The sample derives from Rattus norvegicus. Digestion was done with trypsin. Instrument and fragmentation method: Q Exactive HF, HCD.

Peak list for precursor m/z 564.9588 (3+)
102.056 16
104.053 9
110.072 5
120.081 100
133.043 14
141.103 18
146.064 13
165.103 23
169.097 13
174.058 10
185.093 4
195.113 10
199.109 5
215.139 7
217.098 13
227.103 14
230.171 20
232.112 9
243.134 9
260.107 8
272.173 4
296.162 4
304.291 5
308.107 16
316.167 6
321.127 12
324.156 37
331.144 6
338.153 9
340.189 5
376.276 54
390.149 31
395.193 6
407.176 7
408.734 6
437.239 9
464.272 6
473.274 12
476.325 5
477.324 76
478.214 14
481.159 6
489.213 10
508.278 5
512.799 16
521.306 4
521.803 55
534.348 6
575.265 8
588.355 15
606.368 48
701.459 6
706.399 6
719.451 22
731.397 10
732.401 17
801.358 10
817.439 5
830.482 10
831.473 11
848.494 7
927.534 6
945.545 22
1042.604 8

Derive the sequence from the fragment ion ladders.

Precursor record: m/z 564.9588 | charge 3+ | neutral mass 1691.855 Da.

y series from the C-terminal end, starting value H2O + H+ (19.018):
y1 376.276: +357.258 = K(+229.16)
y2 477.324: +101.048 = T
y3 606.368: +129.044 = E
y4 719.451: +113.083 = L/I
y5 848.494: +129.043 = E
y6 945.545: +97.051 = P
y7 1042.604: +97.059 = P
Remaining mass between the last y ion and MH+: 650.26 = residues not identified by this step

From a start of one proton (1.007), the b ions read from the N-terminal end:
b1 174.058: +173.051 = M with the terminal +42.01
b2 321.127: +147.069 = F
b3 481.159: +160.032 = C(+57.02)

The complement of y 1042.604 lies 170.11 from b 481.159: a gap that could be A + V, or G + L/I

Result: (+42.01)-MFC(+57.02){170.11}PPELETK(+229.16), incomplete where a mass is shown. Read L as L or I.

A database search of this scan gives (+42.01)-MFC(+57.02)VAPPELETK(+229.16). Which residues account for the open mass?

170.11 Da is VA, whose residues add up to 170.106.
Peptide mass: 1691.847 Da (calculated).

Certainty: 0.99
Fragment assignments:
| m/z | ion |
|---|---|
| 376.276 | y1+ |
| 477.324 | y2+ |
| 606.368 | y3+ |
| 719.451 | y4+ |
| 848.494 | y5+ |
| 945.545 | y6+ |
| 473.274 | y6++ |
| 1042.604 | y7+ |
| 521.803 | y7++ |
| 174.058 | b1+ |
| 321.127 | b2+ |
| 481.159 | b3+ |
| 588.355 | y3-H2O+ |
| 830.482 | y5-H2O+ |
| 831.473 | y5-NH3+ |
| 927.534 | y6-H2O+ |
| 464.272 | y6-H2O++ |
| 512.799 | y7-H2O++ |
| 146.064 | a1+ |
| 141.103 | int(AP-CO) |
| 169.097 | int(AP) |
| 195.113 | int(PP) |
| 199.109 | int(PE-CO) |
| 215.139 | int(EL-CO) |
| 227.103 | int(PE) |
| 232.112 | int(C(+57.02)V-CO) |
| 243.134 | int(EL) |
| 260.107 | int(C(+57.02)V) |
| 308.107 | int(FC(+57.02)) |
| 324.156 | int(PPE) |
| 331.144 | int(C(+57.02)VA) |
| 340.189 | int(PEL) |
| 395.193 | int(APPE) |
| 407.176 | int(FC(+57.02)V) |
| 437.239 | int(PPEL) |
| 478.214 | int(FC(+57.02)VA) |
| 102.056 | imm. E |
| 104.053 | imm. M |
| 120.081 | imm. F |
| 133.043 | imm. C(cam) |
| 230.171 | intact tag |